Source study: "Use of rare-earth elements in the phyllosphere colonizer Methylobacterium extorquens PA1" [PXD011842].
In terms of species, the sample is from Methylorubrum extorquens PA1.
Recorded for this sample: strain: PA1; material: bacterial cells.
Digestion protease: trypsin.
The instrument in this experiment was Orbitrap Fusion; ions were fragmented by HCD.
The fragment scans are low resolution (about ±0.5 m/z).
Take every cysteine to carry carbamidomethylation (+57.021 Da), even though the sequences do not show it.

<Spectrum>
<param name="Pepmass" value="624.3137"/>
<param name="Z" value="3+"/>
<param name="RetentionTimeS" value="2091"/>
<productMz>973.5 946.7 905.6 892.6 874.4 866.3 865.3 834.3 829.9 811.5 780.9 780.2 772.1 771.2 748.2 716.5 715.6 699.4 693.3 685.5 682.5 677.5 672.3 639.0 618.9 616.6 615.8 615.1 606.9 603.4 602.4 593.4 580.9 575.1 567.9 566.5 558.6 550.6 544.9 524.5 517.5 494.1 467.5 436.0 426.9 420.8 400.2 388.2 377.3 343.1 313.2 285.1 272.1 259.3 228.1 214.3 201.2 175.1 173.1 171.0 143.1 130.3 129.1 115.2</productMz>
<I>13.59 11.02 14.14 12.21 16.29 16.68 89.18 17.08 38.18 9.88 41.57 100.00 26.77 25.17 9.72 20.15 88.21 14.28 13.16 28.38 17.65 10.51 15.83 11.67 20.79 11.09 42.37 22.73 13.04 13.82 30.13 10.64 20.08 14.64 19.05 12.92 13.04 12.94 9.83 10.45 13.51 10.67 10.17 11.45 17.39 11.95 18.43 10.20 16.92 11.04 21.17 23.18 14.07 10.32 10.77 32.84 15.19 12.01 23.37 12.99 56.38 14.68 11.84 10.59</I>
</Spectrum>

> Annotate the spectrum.
y1+ (175.1); y4+ (388.2); y5+ (517.5); y7+ (685.5); y12++ (615.8); y14++ (715.6); y15++ (780.2); y16++ (829.9); y17++ (865.3); b2+ (143.1); b3+ (214.3); b4+ (313.2); a2+ (115.2)

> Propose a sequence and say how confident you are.
AAAVESLSERGDPAEAAAR - very high